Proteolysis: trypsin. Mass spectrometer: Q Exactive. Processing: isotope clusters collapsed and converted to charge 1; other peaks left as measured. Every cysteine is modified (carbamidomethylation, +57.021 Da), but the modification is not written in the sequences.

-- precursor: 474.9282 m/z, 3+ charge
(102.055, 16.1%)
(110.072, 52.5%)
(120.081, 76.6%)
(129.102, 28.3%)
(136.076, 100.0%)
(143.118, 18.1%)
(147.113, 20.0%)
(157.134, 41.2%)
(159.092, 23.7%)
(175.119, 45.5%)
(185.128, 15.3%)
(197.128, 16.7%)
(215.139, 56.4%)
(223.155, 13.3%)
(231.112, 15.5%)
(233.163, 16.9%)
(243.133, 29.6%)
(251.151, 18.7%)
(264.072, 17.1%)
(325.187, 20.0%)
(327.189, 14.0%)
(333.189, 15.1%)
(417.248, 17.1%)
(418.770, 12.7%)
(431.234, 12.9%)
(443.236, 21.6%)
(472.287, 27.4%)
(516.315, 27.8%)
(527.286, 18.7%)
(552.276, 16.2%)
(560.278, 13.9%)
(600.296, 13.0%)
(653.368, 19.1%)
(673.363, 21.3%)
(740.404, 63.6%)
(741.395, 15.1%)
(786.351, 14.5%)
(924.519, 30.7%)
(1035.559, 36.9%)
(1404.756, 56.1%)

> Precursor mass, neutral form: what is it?
In daltons, 1421.763, from (m/z − 1.00728) × 3.

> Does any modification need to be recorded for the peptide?
The answer is no.

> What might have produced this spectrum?
- QGAIEAISHVIER (99%)

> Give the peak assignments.
immonium E (102.055); immonium H (110.072); y1 (175.119); y5^2 (327.189); y3 (417.248); y4 (516.315); y9^2 (527.286); b6-H2O (552.276); y5 (653.368); y6 (740.404); y8 (924.519); y9-H2O (1035.559)

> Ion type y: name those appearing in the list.
y1, y3, y4, y5, y6, y8 and y9.

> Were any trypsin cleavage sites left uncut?
Missed cleavages: none.

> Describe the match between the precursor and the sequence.
The theoretical value, m/z 474.9282, yields a relative error of +0.1 ppm.

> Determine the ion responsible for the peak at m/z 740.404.
Assignment for m/z 740.404: y6, i.e. the last 6 residues (SHVIER), charge 1+.